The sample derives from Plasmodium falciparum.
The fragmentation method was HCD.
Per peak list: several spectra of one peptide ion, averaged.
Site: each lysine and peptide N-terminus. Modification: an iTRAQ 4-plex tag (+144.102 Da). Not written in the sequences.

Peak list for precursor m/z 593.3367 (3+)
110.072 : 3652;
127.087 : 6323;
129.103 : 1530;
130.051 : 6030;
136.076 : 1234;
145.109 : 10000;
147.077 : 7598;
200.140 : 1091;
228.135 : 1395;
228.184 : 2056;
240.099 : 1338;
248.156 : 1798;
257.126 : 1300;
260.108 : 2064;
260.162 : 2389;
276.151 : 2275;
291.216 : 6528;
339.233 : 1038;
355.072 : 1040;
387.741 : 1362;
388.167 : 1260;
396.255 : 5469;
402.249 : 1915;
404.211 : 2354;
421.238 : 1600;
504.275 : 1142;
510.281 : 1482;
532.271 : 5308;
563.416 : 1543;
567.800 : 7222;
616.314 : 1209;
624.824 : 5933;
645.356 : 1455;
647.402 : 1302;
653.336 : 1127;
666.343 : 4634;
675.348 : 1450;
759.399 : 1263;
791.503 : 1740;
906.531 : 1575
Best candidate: MQQINIDNNKK
Reliability: confident
Chemical formula: C67[13C]9H132N21[15N]3O22S
Matched intensity: 41%
Peaks accounted for: cleaved tag at 145.109; y1 at 291.216; y4(2+) at 396.255; b3 at 532.271; b2 at 404.211; b1 at 276.151; a1 at 248.156; y4 at 791.503; y5 at 906.531; y2 at 563.416; b4 at 645.356; y4-NH3(2+) at 387.741; b5 at 759.399; internal-DNNK at 616.314; a3 at 504.275; y3(2+) at 339.233